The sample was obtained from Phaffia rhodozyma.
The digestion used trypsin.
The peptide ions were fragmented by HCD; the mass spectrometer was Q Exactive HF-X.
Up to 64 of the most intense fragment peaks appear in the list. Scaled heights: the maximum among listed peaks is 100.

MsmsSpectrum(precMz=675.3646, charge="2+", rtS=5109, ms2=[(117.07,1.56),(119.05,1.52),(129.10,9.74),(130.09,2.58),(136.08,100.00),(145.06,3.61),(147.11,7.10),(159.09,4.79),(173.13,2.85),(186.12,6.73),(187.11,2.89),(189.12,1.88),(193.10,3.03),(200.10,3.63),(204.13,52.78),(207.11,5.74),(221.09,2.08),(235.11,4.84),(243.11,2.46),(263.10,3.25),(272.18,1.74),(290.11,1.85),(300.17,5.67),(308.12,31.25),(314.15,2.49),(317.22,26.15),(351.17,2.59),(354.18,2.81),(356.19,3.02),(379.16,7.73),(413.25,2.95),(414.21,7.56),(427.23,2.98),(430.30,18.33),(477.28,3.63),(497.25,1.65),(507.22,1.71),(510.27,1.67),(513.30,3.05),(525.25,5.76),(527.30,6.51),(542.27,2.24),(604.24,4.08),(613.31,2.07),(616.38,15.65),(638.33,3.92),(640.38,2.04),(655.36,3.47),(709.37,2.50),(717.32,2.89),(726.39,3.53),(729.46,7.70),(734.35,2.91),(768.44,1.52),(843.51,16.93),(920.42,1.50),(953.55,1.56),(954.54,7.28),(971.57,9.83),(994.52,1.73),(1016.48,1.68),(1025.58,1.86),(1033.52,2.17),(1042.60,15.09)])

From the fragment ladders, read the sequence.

Precursor m/z 675.3646 at 2+ works out to 1348.715 Da neutral mass.

Stepping through the y ions from the C-terminus, beginning from water plus a proton (19.018):
y1 147.11: +128.09 = K
y2 204.13: +57.02 = G
y3 317.22: +113.09 = L/I
y4 430.30: +113.08 = L/I
y5 616.38: +186.08 = W
y6 729.46: +113.08 = L/I
y7 843.51: +114.05 = N
y8 971.57: +128.06 = Q
y9 1042.60: +71.03 = A
Whole peptide (MH+) minus the last y ion: 307.12 = an unread stretch

b ladder as read from the N-terminus, with a proton (1.007) as the base:
b2 145.06: +144.05 = possibly G + S
b3 308.12: +163.06 = Y
b4 379.16: +71.04 = A
b5 507.22: +128.06 = Q
b7 734.35: +227.13 = possibly A + R, or L/I + N, or Q + V
b8 920.42: +186.07 = W
b9 1033.52: +113.10 = L/I
From the last b ion up to MH+ less water: 298.19 = an unread stretch

Combined: <gap 144.05>YAQNLWLLGK. These steps give only the mass of each gap. Each L may be isoleucine.

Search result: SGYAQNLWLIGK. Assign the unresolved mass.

SG accounts for the 144.05 gap (calc. 144.053).
Total: 1348.714 Da calculated, 1348.715 Da from the precursor.

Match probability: 99%
What each peak is: 136.08 -> Imm-Y; 204.13 -> y2; 308.12 -> b3; 317.22 -> y3; 430.30 -> y4; 843.51 -> y7; 616.38 -> y5; 1042.60 -> y9; 971.57 -> y8; 129.10 -> y1-H2O; 379.16 -> b4; 729.46 -> y6; 414.21 -> int NLW; 954.54 -> y8-NH3; 147.11 -> y1; 186.12 -> y2-H2O; 527.30 -> int NLWL; 207.11 -> int YA-CO; 300.17 -> int LW; 235.11 -> int YA; 159.09 -> Imm-W; 604.24 -> b6-NH3; 200.10 -> int AQ; 145.06 -> b2; 193.10 -> int GY-CO; 356.19 -> int QNL; 427.23 -> int AQNL; 413.25 -> int LWL; 734.35 -> b7; 717.32 -> b7-NH3; 187.11 -> y2-NH3; 351.17 -> a4; 130.09 -> y1-NH3; 314.15 -> int AQN; 243.11 -> int QN; 542.27 -> int QNLW; 1033.52 -> b9; 221.09 -> int GY; 1025.58 -> y9-NH3; 290.11 -> b3-H2O; 272.18 -> int LW-CO; 507.22 -> b5; 1016.48 -> b9-NH3; 117.07 -> a2; 920.42 -> b8